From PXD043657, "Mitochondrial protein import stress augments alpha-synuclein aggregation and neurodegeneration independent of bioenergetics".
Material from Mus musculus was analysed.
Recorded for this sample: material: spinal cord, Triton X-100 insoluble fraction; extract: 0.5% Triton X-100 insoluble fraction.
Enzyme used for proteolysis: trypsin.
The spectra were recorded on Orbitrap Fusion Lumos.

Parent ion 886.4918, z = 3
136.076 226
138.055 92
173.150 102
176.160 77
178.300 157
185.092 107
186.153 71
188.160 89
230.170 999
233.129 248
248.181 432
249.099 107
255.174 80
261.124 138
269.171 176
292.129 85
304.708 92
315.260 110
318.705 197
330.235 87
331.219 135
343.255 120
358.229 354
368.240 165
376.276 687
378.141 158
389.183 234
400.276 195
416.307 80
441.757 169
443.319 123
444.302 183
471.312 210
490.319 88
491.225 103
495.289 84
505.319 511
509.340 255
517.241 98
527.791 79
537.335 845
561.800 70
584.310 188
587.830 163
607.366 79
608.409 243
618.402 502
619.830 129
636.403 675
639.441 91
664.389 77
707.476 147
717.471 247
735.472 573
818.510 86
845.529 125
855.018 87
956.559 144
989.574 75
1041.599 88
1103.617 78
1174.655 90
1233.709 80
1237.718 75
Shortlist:
1) [+229.1629]-LGHVVM[+15.9949]GNNAVSPYQQVIEK[+229.1629]: 99%
Mods: a TMT 6/10/11-plex tag on the N-terminus, oxidation on M6 and a TMT 6/10/11-plex tag on K20 | Precursor mass error: +4.6 ppm | Matched intensity: 71% | Cleavages seen: 14 of 19 | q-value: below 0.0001 | Protein match: Eukaryotic translation initiation factor 3 subunit E (Eif3e, P60229) | Residues: 388-407 | Observed mass: 2656.454 Da | Residues whose order the peaks leave open: G7-N9, V11-S12, P13-Q15
Peak identities:
136.076 226 immonium Y
138.055 92 none
173.150 102 none
176.160 77 none
178.300 157 none
185.092 107 int SP
186.153 71 none
188.160 89 none
230.170 999 tag ion
233.129 248 int PY-CO
248.181 432 none
249.099 107 none
255.174 80 none
261.124 138 int PY
269.171 176 b3++
292.129 85 int YQ
304.708 92 none
315.260 110 a1
318.705 197 b4++
330.235 87 none
331.219 135 none
343.255 120 b1
358.229 354 none
368.240 165 b5++
376.276 687 y1
378.141 158 none
389.183 234 int PYQ
400.276 195 b2
416.307 80 none
441.757 169 b6++
443.319 123 none
444.302 183 none
471.312 210 none
490.319 88 none
491.225 103 none
495.289 84 none
505.319 511 y2
509.340 255 a3
517.241 98 int PYQQ
527.791 79 none
537.335 845 b3
561.800 70 none
584.310 188 b9++
587.830 163 none
607.366 79 none
608.409 243 a4
618.402 502 y3
619.830 129 b10++
636.403 675 b4
639.441 91 none
664.389 77 none
707.476 147 a5
717.471 247 y4
735.472 573 b5
818.510 86 b6-CH4SO
845.529 125 y5
855.018 87 none
956.559 144 y6-NH3
989.574 75 b8-CH4SO
1041.599 88 none
1103.617 78 b9-CH4SO
1174.655 90 b10-CH4SO
1233.709 80 y8
1237.718 75 none